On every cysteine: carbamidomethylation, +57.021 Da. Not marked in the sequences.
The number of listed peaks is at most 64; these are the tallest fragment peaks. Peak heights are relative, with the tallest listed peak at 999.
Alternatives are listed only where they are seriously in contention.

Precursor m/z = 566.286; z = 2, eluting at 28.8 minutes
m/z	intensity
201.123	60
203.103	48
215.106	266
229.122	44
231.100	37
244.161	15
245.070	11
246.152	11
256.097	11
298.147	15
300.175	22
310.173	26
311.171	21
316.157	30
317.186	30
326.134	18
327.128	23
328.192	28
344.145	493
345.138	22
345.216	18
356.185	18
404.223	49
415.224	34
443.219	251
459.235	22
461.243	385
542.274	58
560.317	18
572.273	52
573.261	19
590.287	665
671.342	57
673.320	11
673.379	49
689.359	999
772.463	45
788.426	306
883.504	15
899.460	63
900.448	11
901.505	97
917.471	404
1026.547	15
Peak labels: 246.15 y2 +AR, 404.22 y4 +SA, 461.24 y5 +G, 590.29 y6 +E, 689.36 y7 +V, 788.43 y8 +V, 917.47 y9 +E, 459.24 y9^2, 215.11 b2 +DV, 344.15 b3 +E, 443.22 b4 +V, 542.27 b5 +V, 572.27 y6-18, 573.26 y6-17, 671.34 y7-18, 899.46 y9-18, 900.45 y9-17, 326.13 b3-18, 316.16 a3, 345.14 internal EGSA
What it could be:
- DVEVVEGSAAR | confident, 99%
PTMs: none; Formula: C46H78N14O19; Calculated monoisotopic mass: 1130.5568 Da; Backbone bonds with an ion: 7 of 10; Measured neutral mass: 1130.557 Da

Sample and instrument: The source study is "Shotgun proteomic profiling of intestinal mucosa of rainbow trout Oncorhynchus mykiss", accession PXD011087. Sample from Oncorhynchus mykiss. Sample details: material: posterior intestinal mucosa; treatment: mock exposure (sterile tryptic soya broth); time: 3 days post exposure; extract: FASP tryptic digest. The digesting enzyme was trypsin. For these measurements the instrument was TripleTOF 5600.